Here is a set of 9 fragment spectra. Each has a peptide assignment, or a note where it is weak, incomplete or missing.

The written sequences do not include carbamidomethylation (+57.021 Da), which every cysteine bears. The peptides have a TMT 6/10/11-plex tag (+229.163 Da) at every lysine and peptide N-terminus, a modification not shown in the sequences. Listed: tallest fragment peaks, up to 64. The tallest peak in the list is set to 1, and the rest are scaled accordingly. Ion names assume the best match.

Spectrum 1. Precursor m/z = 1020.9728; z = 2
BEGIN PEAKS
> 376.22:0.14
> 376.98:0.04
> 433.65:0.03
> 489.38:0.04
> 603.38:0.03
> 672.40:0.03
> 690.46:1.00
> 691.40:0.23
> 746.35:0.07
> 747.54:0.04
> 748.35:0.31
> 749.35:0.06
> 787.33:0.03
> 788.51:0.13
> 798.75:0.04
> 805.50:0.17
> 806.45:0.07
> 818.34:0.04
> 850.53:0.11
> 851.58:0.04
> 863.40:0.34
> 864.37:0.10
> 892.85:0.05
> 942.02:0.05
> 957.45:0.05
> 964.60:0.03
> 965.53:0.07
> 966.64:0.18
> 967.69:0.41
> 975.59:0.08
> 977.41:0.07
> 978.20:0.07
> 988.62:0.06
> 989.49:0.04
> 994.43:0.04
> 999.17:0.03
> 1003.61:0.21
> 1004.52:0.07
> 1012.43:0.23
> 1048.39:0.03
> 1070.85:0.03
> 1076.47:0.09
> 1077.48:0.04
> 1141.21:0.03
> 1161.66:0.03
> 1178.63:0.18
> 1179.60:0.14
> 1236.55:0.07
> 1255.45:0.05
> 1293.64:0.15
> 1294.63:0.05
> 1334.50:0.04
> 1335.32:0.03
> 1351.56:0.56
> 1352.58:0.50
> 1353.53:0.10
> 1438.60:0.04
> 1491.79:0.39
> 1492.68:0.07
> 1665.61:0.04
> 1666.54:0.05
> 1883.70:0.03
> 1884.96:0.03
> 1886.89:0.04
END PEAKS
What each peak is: 376.22 (y1); 489.38 (y2); 603.38 (y3); 672.40 (y4-H2O); 690.46 (y4); 691.40 (y4 M+1); 748.35 (b5); 749.35 (b5 M+1); 788.51 (y5-NH3); 805.50 (y5); 806.45 (y5 M+1); 863.40 (b6); 864.37 (b6 M+1); 965.53 (y6); 977.41 (b7); 1048.39 (a8); 1076.47 (b8); 1077.48 (b8 M+1); 1161.66 (y8-NH3); 1178.63 (y8); 1179.60 (y8 M+1); 1236.55 (b9); 1293.64 (y9); 1294.63 (y9 M+1); 1334.50 (b10-NH3); 1335.32 (b10-NH3 M+1); 1351.56 (b10); 1352.58 (b10 M+1); 1438.60 (b11); 1665.61 (b13)
Interpretation: EGCGDDNVCN(deam)SNLK
ID confidence: 0.99
Intensity explained: 63%
Protein: Integrin alpha-6 (ITGA6, P23229)
Order not shown by the fragments: E1-D5

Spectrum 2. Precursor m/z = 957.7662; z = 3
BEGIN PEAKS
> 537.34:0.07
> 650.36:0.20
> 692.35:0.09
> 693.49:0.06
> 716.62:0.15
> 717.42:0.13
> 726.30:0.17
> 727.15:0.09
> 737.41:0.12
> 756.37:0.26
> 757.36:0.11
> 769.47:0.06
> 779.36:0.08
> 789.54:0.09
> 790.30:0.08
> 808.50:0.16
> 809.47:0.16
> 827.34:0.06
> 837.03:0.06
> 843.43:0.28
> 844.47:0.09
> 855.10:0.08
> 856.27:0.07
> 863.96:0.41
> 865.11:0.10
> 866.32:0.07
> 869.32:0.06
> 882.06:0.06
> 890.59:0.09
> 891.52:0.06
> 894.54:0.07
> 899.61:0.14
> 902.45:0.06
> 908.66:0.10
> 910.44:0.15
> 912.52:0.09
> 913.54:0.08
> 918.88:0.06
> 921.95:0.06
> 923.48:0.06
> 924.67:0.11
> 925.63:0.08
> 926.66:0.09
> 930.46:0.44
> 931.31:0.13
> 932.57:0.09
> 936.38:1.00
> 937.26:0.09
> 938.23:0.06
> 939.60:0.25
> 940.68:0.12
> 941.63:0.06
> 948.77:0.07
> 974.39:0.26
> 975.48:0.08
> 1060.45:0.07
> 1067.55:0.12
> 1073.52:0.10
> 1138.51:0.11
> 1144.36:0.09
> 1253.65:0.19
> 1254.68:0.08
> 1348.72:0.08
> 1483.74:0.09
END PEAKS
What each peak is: 537.34 (b3); 650.36 (b4); 737.41 (b5); 756.37 (y6); 757.36 (y6 M+1); 808.50 (b6); 809.47 (y14++); 843.43 (y7); 844.47 (y7 M+1); 855.10 (b15-H2O++); 863.96 (b15++); 890.59 (b16-H2O++); 899.61 (b16++); 902.45 (y16++); 974.39 (y8); 975.48 (y8 M+1); 1067.55 (b9); 1073.52 (y9); 1138.51 (b10); 1253.65 (b11); 1254.68 (b11 M+1); 1348.72 (b24++); 1483.74 (b13)
Interpretation: GYSISAGSDADTENEAVMSPEHAM(ox)R at M+1
ID confidence: 0.90
Intensity explained: 41%
Protein: Teneurin-3 (TENM3, Q9P273)
Order not shown by the fragments: G1-S3, G7-D9, T12-E13, N14-E15, P20-M24

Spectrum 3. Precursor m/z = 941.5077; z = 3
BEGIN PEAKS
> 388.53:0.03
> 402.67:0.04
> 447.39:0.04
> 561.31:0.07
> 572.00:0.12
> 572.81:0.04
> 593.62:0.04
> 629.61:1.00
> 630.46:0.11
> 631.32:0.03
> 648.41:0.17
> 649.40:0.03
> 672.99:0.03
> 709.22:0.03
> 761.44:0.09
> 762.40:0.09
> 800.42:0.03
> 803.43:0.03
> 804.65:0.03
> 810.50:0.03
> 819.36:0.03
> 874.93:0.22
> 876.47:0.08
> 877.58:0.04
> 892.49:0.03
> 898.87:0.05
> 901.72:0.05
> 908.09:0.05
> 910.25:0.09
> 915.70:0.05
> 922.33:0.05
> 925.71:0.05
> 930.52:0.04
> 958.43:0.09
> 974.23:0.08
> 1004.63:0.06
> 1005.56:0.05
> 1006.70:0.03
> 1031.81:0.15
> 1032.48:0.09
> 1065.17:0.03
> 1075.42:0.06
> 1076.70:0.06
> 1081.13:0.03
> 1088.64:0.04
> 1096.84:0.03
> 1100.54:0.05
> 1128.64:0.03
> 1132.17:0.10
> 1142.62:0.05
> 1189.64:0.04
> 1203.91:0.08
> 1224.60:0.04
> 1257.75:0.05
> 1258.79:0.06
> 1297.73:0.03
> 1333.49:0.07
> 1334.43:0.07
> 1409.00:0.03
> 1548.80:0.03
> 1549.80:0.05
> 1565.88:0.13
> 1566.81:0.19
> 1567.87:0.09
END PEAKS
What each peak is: 561.31 (y3); 572.00 (b6++); 629.61 (b7++); 648.41 (y4); 649.40 (y4 M+1); 761.44 (y5); 803.43 (b3); 810.50 (b11++); 874.93 (b12++); 876.47 (y6); 877.58 (y6 M+1); 910.25 (b13++); 974.23 (b14++); 1004.63 (y7); 1005.56 (y7 M+1); 1031.81 (b15++); 1142.62 (b6); 1203.91 (y9); 1257.75 (b7); 1297.73 (b8-NH3); 1565.88 (y13)
Interpretation: SEKPLEN(deam)GTGFQAQDISGQK
ID confidence: 0.95
Intensity explained: 54%
Protein: E3 SUMO-protein ligase RanBP2 (RANBP2, P49792)
Order not shown by the fragments: S1-K3, P4-E6, G8-F11, G18-K20

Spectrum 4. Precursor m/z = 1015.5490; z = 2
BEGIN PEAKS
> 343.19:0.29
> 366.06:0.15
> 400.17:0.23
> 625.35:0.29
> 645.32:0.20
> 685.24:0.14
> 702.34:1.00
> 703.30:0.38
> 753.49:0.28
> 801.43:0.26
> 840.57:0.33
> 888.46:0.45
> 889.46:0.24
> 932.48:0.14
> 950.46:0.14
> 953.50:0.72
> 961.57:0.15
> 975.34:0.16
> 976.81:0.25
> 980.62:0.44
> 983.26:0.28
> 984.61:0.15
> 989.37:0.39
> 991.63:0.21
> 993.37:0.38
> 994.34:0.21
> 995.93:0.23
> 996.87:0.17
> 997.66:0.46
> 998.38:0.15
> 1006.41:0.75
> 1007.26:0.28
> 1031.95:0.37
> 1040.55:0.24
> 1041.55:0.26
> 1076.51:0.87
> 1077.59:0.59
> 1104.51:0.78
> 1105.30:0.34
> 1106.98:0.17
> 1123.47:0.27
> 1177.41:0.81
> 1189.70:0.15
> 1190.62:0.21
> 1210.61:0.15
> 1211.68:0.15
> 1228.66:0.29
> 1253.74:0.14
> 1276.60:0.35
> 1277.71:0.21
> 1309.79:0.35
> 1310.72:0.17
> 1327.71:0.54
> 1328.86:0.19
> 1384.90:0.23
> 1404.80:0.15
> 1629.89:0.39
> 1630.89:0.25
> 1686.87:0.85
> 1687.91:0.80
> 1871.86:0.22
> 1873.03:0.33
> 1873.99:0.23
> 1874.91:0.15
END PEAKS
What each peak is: 343.19 (b1); 400.17 (b2); 625.35 (b4); 645.32 (y6); 685.24 (y7-NH3); 702.34 (y7); 703.30 (y7 M+1); 753.49 (b5); 801.43 (y8); 840.57 (b6); 888.46 (y9); 889.46 (y9 M+1); 953.50 (b7); 989.37 (y10); 1006.41 (prec-H2O++); 1040.55 (b8); 1076.51 (y11); 1077.59 (y11 M+1); 1189.70 (y12); 1210.61 (b10-H2O); 1228.66 (b10); 1276.60 (y13); 1277.71 (y13 M+1); 1309.79 (b11-H2O); 1327.71 (b11); 1328.86 (b11 M+1); 1384.90 (b12); 1404.80 (y14); 1629.89 (y16); 1630.89 (y16 M+1); 1686.87 (y17); 1687.91 (y17 M+1)
Interpretation: IGPQQSISTSVGPSASQR at M+1
ID confidence: 0.99
Intensity explained: 60%
Protein: Ras-related protein Rab-2B (RAB2B, Q8WUD1)
Order not shown by the fragments: P3-Q4, P13-R18

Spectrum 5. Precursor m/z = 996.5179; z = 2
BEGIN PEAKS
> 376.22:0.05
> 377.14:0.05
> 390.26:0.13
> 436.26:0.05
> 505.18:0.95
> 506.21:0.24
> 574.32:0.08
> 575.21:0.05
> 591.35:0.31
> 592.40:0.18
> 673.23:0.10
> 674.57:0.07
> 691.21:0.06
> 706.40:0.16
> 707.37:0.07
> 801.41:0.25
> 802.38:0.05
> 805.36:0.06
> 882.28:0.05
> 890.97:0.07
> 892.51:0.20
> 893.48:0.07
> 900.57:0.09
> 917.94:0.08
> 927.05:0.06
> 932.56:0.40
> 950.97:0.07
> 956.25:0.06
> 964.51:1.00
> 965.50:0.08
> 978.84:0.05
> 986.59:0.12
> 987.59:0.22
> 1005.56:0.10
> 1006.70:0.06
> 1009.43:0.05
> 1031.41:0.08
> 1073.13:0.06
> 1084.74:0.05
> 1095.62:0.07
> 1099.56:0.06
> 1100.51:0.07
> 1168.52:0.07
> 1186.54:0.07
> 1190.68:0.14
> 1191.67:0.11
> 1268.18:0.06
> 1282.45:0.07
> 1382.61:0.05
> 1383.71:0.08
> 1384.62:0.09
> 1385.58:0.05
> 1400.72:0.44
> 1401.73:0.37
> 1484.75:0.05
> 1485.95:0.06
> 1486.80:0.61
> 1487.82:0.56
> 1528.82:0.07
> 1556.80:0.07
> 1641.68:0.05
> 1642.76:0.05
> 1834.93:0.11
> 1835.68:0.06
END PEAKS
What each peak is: 376.22 (y1); 390.26 (b1); 505.18 (b2); 506.21 (b2 M+1); 591.35 (y3); 673.23 (b4); 706.40 (y4); 707.37 (y4 M+1); 801.41 (b5); 802.38 (b5 M+1); 805.36 (y5); 892.51 (y6); 893.48 (y6 M+1); 986.59 (b7); 1005.56 (y7); 1006.70 (y7 M+1); 1099.56 (b8); 1168.52 (b9-H2O); 1186.54 (b9); 1190.68 (y9); 1191.67 (y9 M+1); 1382.61 (b11-H2O); 1383.71 (b11-NH3); 1400.72 (b11); 1401.73 (b11 M+1); 1486.80 (y12); 1487.82 (y12 M+1); 1528.82 (b12)
Interpretation: CDPAQGQLSVDQSK at M+1
ID confidence: 0.99
Intensity explained: 59%
Protein: Inactive tyrosine-protein kinase PEAK1 (PEAK1, Q9H792)
Order not shown by the fragments: P3-A4, G6-Q7

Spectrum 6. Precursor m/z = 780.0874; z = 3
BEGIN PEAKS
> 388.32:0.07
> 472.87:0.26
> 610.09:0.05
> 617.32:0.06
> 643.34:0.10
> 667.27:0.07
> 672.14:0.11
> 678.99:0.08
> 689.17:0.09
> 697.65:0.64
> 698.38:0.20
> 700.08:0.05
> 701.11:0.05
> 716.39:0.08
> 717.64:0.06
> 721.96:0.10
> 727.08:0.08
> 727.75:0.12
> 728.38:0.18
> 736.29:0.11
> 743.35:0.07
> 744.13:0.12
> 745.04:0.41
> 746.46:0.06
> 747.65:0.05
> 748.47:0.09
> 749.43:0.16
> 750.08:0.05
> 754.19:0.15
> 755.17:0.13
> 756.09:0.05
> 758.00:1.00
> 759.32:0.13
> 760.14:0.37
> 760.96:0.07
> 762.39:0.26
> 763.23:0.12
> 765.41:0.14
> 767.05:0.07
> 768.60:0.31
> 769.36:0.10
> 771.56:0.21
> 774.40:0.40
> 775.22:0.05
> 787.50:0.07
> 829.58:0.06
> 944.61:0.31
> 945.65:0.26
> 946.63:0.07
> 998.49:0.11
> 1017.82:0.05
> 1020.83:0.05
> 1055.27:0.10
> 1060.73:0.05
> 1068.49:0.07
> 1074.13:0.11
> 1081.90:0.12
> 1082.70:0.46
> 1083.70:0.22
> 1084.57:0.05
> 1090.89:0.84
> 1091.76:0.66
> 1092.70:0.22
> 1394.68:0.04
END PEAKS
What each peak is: 388.32 (y4++); 472.87 (b4++); 610.09 (b6++); 617.32 (y8++); 643.34 (y3-H2O); 697.65 (y9++); 717.64 (b8++); 721.96 (b12+++); 829.58 (b3); 944.61 (b4); 998.49 (y12++); 1017.82 (b11++); 1081.90 (b12++)
Interpretation: LKEDCNNTENKER at M+1
ID confidence: 0.98
Intensity explained: 18%
Protein: SH3 domain-binding protein 4 (SH3BP4, Q9P0V3)
Order not shown by the fragments: K2-E3, N7-T8, N10-K11

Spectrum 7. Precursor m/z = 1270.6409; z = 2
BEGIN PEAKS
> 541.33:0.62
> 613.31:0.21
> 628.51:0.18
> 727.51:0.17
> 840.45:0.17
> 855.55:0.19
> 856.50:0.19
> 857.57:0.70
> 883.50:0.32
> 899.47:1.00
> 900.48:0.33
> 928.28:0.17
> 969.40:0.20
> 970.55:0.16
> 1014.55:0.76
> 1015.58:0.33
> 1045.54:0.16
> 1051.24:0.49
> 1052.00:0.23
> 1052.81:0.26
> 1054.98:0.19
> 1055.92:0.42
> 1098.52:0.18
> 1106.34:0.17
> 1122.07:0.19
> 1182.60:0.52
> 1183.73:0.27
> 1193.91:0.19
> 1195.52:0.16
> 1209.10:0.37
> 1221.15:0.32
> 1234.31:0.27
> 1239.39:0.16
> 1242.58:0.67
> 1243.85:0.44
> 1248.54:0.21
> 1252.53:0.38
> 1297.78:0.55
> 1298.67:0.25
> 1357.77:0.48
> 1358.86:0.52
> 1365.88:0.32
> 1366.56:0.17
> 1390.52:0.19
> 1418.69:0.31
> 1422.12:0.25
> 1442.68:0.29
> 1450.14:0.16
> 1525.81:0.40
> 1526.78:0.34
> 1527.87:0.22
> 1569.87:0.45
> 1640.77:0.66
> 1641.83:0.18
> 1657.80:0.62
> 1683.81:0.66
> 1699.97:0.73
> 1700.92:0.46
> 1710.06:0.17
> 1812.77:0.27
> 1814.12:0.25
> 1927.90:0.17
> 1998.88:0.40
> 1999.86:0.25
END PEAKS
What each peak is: 541.33 (b3); 613.31 (y5); 628.51 (b4); 727.51 (b5); 855.55 (a7); 883.50 (b7); 899.47 (y8); 900.48 (y8 M+1); 970.55 (b8); 1014.55 (y9); 1015.58 (y9 M+1); 1106.34 (y21++); 1182.60 (b10); 1183.73 (b10 M+1); 1242.58 (y11); 1297.78 (b11); 1298.67 (b11 M+1); 1357.77 (y12); 1525.81 (b13); 1526.78 (b13 M+1); 1569.87 (y14); 1640.77 (b14); 1641.83 (b14 M+1); 1812.77 (y17); 1998.88 (y19); 1999.86 (y19 M+1)
Interpretation: VPDSVGVSPDDLDDTGQPVLER at M+1
ID confidence: 0.99
Intensity explained: 47%
Protein: Protein dispatched homolog 2 (DISP2, A7MBM2)
Order not shown by the fragments: P2-D3, G6-V7, P9-D10, L12-D13, T15-Q17, P18-R22

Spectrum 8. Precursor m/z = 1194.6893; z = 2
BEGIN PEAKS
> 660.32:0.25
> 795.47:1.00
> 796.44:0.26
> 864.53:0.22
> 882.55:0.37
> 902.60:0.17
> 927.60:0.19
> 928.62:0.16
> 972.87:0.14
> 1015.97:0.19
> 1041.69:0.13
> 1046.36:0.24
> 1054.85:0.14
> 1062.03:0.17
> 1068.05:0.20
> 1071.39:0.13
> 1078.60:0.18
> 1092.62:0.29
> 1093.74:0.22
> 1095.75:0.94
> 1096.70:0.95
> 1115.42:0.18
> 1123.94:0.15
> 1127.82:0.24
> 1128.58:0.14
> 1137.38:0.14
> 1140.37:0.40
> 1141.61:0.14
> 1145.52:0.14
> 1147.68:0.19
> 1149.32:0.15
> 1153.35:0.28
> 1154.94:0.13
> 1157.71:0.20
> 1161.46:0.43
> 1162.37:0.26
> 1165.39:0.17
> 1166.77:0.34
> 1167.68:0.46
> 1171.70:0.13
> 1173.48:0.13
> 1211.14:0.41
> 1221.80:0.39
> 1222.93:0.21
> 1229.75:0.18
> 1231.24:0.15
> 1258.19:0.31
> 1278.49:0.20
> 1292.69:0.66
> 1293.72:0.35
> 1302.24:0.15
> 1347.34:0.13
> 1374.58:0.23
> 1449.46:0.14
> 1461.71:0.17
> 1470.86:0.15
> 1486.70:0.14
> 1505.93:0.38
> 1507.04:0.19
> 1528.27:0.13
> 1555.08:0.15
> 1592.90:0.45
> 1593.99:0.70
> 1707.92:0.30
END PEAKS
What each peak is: 660.32 (y4); 795.47 (b5); 796.44 (b5 M+1); 864.53 (b6-H2O); 882.55 (b6); 927.60 (y7); 1092.62 (b8); 1093.74 (b8 M+1); 1095.75 (y9); 1166.77 (y10); 1221.80 (b9); 1222.93 (b9 M+1); 1292.69 (b10); 1293.72 (b10 M+1); 1505.93 (y13); 1507.04 (y13 M+1); 1592.90 (y14); 1707.92 (y15)
Interpretation: LTHVDSPLEAPAGPLGQVK at M+1
ID confidence: 0.99
Intensity explained: 41%
Protein: Extended synaptotagmin-1 (ESYT1, Q9BSJ8)
Order not shown by the fragments: L1-V4, P7-L8, P11-A12, G13-L15, G16-K19

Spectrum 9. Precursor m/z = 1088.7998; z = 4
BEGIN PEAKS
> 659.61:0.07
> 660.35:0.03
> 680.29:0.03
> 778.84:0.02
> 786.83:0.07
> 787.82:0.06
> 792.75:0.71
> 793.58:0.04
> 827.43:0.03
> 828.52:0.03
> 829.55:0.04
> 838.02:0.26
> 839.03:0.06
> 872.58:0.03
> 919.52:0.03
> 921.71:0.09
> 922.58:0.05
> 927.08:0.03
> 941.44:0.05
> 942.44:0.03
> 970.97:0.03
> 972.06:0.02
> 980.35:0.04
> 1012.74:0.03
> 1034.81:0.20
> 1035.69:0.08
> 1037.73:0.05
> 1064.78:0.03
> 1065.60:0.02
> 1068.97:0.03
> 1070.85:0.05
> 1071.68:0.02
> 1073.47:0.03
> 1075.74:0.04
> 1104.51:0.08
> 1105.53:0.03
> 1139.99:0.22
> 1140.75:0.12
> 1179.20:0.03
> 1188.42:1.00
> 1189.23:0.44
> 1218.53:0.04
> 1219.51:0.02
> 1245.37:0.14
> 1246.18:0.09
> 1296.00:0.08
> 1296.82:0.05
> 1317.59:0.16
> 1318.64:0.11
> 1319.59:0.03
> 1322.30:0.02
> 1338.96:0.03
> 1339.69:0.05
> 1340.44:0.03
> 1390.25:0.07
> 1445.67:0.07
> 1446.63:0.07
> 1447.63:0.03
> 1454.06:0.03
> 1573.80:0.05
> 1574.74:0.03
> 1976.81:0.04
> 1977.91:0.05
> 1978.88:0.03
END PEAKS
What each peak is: 680.29 (b4); 792.75 (y20+++); 827.43 (b5); 838.02 (b12++); 919.52 (y9); 921.71 (y15++); 941.44 (b6); 942.44 (b6 M+1); 1034.81 (y17++); 1104.51 (b7); 1105.53 (b7 M+1); 1139.99 (y19++); 1188.42 (y20++); 1218.53 (b8); 1219.51 (b8 M+1); 1245.37 (y21++); 1296.00 (y22++ or b21-H2O++); 1317.59 (b9); 1318.64 (b9 M+1); 1339.69 (y23++); 1390.25 (y24++); 1445.67 (b10); 1446.63 (b10 M+1); 1573.80 (b11); 1574.74 (b11 M+1); 1977.91 (b15); 1978.88 (b15 M+1)
Interpretation: GDDYFNYNVQQTSTN(deam)PPLPEPGYFTKPPIAAHASR
ID confidence: 0.50
Other contenders: GDDYFNYNVQQTSTNPPLPEPGYFTKPPIAAHASR at M+1, 0.15; GDDYFNYN(deam)VQQTSTNPPLPEPGYFTKPPIAAHASR, 0.10; GDDYFN(deam)YNVQQTSTNPPLPEPGYFTKPPIAAHASR, 0.05; other, 0.20

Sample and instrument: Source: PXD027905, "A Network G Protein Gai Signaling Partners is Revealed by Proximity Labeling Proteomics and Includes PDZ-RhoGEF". Species of origin: Homo sapiens. The peptides result from digestion with trypsin. Fragment spectra were generated by CID and measured on Orbitrap Fusion. Fragments were measured at unit resolution, so match them within 0.5 m/z.